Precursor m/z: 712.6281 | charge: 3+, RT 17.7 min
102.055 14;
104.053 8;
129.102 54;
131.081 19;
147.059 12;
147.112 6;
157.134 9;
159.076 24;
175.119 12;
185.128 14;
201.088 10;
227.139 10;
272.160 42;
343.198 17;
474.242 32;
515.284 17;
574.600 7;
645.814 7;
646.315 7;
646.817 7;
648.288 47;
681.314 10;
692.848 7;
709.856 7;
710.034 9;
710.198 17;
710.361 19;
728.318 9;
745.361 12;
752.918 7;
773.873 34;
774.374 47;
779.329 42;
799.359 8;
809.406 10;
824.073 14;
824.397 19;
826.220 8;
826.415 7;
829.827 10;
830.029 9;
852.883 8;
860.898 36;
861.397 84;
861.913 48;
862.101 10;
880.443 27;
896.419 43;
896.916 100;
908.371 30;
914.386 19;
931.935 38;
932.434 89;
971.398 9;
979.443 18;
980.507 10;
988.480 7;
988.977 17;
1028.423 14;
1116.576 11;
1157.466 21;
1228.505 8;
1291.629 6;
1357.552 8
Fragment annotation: 175.119: y1 +R | 474.242: y5 | 648.288: y6 +C[Propionamide] | 779.329: y7 +M | 908.371: y8 +E | 728.318: b5 | 799.359: b6 +A | 914.386: b7 +D | 971.398: b8 +G | 1028.423: b9 +G | 1157.466: b10 +E | 1228.505: b11 +A | 1357.552: b12 +E | 102.055: imm. E | 104.053: imm. M
Candidate: MRYYNADGGEAEMC[Propionamide]GNGAR (prob. 0.90)
Modifications: propionamide on C14
Monoisotopic mass: 2134.8619 Da
Share of listed intensity explained: 21%
Backbone bonds with an ion: 11 of 18
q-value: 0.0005
Source protein: Diaminopimelate epimerase (dapF, B2ULA2)
Location: 64-82
Taxon: Akkermansia muciniphila
Neutral mass: 2134.862 Da
Residues whose order the peaks leave open: M1-N5, G15-A18

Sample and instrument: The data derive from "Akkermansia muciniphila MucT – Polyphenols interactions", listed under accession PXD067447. The biological source of the sample is Akkermansia muciniphila ATCC BAA-835. Sample details: strain: MucT (ATCC BAA-835); material: cells; medium: basal medium; treatment: vehicle control; time: 12 h. Proteolysis: trypsin. Instrument: Orbitrap Exploris 480, HCD.